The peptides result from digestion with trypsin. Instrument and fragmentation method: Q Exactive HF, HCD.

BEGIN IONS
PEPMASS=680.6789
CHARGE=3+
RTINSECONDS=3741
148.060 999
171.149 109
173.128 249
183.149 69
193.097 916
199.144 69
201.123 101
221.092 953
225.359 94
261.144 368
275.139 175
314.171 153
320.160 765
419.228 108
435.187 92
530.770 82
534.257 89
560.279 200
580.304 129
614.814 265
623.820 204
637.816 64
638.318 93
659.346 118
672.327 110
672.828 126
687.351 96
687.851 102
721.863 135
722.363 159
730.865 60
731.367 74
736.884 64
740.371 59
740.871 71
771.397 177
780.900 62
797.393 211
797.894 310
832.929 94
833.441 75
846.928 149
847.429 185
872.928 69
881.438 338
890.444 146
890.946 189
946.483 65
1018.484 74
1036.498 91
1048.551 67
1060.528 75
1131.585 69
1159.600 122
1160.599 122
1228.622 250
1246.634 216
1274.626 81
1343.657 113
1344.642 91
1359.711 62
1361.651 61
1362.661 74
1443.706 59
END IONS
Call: no peptide assigned
Precursor neutral mass: 2039.015 Da